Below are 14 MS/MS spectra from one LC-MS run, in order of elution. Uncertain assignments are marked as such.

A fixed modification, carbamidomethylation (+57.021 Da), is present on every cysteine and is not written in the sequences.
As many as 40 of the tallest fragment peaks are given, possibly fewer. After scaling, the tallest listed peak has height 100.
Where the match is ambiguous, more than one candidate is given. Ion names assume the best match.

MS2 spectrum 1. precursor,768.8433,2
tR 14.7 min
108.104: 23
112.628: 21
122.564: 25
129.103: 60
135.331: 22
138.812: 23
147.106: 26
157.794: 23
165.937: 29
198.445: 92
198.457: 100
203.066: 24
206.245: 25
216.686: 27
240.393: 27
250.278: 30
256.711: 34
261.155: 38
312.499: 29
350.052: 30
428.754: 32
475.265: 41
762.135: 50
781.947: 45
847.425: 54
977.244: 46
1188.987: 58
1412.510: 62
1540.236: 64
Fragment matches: 261.155 (y2); 847.425 (y7); 203.066 (b2); 129.103 (y1-H2O)
Best hit: SDDEKDSDRLDNK
Assignment confidence: favoured

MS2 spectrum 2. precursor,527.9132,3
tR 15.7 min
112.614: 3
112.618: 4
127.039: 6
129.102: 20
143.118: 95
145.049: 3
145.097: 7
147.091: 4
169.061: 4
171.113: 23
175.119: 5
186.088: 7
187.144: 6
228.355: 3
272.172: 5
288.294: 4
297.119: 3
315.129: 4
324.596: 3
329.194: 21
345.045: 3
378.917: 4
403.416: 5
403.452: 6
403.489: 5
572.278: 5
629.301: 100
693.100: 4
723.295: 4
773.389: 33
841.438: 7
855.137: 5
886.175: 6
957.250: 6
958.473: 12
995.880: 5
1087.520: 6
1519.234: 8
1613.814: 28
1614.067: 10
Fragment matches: nothing assigned
Best hit: no peptide assigned

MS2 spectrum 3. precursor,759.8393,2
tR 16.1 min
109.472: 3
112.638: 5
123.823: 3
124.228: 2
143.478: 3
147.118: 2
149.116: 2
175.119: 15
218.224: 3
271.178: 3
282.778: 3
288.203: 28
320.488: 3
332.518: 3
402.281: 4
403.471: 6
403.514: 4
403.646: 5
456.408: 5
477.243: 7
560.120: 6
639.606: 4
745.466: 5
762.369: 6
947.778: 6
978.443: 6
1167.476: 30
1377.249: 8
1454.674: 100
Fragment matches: nothing assigned
Best hit: no reliable match

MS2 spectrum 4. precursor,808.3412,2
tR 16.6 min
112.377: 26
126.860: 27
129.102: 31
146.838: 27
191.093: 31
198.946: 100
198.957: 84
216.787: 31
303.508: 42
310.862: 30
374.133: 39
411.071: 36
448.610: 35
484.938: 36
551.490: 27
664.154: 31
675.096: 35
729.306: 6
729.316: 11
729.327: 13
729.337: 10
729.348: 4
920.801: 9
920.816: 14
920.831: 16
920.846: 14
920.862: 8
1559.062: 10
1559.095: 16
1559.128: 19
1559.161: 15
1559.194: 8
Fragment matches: 729.327 (y6)
Best hit: LNHDEYDHTDNSR
Assignment confidence: uncertain

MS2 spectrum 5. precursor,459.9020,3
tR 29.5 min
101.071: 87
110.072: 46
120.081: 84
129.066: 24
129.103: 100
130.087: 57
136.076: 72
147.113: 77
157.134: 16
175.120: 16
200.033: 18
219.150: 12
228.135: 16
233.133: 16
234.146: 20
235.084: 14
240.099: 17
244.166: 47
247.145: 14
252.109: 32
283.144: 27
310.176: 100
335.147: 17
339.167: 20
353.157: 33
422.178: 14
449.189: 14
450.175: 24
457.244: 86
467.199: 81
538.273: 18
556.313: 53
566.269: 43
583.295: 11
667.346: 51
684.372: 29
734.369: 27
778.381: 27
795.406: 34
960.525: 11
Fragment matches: 147.113 (y1); 457.244 (b8²⁺); 129.103 (y1-H2O); 130.087 (y1-NH3); 538.273 (y9-H2O²⁺); 101.071 (a1)
Best hit: QGVESQRKTCGK
Assignment confidence: uncertain
Close rivals: QQSERRSSSGQK (outside chance)
The fragments do not clearly separate these candidates.

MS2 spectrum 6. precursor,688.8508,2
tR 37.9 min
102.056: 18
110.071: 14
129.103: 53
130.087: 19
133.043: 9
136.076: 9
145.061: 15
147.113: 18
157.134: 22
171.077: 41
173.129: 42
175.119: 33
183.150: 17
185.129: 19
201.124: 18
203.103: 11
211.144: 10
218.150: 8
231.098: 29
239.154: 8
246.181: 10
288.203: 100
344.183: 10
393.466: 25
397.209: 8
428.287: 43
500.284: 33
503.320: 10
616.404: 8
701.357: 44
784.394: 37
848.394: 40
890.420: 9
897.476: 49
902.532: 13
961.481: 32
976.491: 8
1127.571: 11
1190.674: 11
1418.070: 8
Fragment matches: 175.119 (y1); 288.203 (y2); 500.284 (y4); 701.357 (y6); 848.394 (y7); 961.481 (y8); 185.129 (b2); 784.394 (y7-CH4SO); 897.476 (y8-CH4SO); 1127.571 (y10-CH4SO); 397.209 (b4-H2O); 157.134 (a2); 344.183 (internal TEL); 102.056 (E immonium)
Best hit: IATELM(+15.99)SNPDLR isolated at M+1
Assignment confidence: probable
Theoretical neutral mass: 1374.6813 Da | Share of listed intensity explained: 50%

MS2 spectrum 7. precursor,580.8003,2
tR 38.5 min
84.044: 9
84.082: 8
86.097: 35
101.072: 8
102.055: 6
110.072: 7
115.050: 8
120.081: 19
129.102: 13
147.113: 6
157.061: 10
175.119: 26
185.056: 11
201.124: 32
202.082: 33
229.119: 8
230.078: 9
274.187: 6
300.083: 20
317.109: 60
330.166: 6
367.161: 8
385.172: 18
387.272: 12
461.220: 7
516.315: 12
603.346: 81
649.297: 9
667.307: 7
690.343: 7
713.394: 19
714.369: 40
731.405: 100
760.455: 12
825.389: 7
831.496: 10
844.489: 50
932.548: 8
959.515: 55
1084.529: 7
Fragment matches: nothing assigned
Best hit: none found

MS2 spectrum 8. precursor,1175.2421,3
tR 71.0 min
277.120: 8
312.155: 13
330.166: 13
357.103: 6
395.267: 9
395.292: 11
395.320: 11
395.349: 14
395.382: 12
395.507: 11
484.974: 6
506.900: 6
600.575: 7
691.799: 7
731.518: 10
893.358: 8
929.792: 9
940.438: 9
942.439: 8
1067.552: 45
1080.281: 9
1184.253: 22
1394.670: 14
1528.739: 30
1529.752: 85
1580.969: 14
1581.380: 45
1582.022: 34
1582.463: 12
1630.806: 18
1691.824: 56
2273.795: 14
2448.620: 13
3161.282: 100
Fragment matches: nothing assigned
Best hit: unknown

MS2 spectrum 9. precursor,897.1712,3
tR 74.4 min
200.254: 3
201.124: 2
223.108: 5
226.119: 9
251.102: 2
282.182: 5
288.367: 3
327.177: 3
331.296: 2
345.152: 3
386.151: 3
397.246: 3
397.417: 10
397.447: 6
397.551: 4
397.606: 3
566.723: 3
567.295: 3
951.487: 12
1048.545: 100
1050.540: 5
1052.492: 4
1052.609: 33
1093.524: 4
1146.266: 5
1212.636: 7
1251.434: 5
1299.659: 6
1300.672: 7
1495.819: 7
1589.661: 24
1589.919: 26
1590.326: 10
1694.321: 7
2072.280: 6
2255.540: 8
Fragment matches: 567.295 (y5); 951.487 (y9); 1048.545 (y10); 282.182 (b3-H2O)
Best hit: VSLLTGSTKGALLTWLPPSTVTFSGR
Assignment confidence: uncertain

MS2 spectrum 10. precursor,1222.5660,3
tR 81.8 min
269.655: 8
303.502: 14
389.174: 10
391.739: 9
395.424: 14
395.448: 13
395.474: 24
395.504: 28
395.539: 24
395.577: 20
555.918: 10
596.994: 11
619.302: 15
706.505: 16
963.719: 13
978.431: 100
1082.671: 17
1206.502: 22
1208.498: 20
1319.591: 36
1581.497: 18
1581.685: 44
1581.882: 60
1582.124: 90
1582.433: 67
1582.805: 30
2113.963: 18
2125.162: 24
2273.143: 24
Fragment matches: 619.302 (y5); 978.431 (y8); 1206.502 (y10); 1319.591 (y11)
Best hit: LKNSSDNTQSSGLFSGFDLNSFLNNPMMQNMAR
Assignment confidence: uncertain

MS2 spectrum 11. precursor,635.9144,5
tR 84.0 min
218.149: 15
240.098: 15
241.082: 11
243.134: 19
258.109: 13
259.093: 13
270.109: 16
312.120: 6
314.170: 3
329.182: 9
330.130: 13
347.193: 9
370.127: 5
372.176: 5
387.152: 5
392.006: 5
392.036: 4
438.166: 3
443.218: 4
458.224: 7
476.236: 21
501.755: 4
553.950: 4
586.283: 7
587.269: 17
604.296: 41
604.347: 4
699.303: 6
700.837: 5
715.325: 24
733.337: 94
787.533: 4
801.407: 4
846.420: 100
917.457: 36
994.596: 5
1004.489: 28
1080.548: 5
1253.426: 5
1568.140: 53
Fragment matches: nothing assigned
Best hit: no reliable match

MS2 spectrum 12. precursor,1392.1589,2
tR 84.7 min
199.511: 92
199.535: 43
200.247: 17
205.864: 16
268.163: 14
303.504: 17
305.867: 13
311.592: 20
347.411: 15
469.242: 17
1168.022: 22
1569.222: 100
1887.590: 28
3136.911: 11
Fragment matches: nothing assigned
Best hit: not identified

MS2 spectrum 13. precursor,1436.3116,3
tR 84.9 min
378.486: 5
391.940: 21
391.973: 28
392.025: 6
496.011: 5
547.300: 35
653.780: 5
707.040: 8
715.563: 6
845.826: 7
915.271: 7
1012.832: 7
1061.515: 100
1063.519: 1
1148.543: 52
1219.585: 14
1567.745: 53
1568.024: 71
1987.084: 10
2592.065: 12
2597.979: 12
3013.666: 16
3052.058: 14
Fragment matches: 547.300 (y4); 1061.515 (y9); 1148.543 (y10); 1219.585 (y11)
Best hit: CPDGWSTLWPGSSFFMNTGYGAQGGGQQLASPGSCLPQFR
Assignment confidence: uncertain

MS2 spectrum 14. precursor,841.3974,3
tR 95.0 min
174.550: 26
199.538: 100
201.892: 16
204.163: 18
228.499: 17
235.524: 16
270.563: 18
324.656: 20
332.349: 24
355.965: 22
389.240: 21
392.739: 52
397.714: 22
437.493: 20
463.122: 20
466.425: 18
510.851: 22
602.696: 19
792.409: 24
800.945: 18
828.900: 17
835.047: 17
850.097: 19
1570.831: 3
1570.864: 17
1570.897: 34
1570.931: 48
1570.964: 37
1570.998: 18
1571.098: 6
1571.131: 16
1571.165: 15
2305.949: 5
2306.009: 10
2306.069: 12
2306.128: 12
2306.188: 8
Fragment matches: nothing assigned
Best hit: not identified

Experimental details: The sample was sourced from Schistosoma mansoni. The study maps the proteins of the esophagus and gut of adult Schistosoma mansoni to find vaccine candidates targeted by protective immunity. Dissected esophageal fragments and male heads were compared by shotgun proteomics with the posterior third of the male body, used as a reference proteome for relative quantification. Recorded for this sample: material: esophageal fragment; time: adult, 45 days after mouse infection. The proteins had been digested by trypsin.